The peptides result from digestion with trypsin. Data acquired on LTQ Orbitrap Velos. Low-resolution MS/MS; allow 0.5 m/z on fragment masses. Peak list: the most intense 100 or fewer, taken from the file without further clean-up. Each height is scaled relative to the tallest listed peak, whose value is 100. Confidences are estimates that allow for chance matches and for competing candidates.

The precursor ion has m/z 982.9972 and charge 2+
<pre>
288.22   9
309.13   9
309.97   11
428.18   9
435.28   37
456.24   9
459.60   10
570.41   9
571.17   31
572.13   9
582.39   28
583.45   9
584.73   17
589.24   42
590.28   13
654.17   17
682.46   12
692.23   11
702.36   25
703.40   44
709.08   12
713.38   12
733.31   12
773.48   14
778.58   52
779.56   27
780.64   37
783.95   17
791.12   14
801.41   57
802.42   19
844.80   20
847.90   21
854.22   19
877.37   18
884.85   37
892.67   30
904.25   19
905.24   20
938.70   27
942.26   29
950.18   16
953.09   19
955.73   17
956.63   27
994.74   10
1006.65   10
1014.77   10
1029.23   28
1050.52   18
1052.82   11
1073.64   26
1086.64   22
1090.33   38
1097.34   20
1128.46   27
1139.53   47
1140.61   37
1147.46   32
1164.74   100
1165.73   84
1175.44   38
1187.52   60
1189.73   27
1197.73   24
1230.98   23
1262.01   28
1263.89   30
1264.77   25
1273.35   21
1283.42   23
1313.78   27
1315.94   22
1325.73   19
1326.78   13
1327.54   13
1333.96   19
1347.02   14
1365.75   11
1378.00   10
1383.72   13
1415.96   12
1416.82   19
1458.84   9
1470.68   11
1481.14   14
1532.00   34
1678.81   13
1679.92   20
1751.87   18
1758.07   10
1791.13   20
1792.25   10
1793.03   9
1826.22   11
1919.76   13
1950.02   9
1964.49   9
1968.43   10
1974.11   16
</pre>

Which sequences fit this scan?
(+26.02)-EGNFDLVGNNTPVFFIR
ID confidence: 85%
Also possible: -

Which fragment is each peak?
y2	288.22
b3-18	309.13
y3	435.28
b4-18	456.24
b5-18	571.17
b5-18 13C	572.13
y4	582.39
y4 13C	583.45
b5	589.24
b5 13C	590.28
b6	702.36
a7	773.48
y6	778.58
y6 13C	779.56
b7	801.41
b7 13C	802.42
b10	1086.64
y10	1164.74
y10 13C	1165.73
b11	1187.52
b13-18	1365.75
b13	1383.72

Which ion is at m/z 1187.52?
The ion b11 accounts for m/z 1187.52: the first 11 residues (EGNFDLVGNNT), charge 1+.

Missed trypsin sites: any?
None were missed.

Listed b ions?
b5, b6, b7, b10, b11 and b13.

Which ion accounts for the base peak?
Ion: y10. m/z: 1164.74. Corresponds to the last 10 residues (GNNTPVFFIR), charge 1+.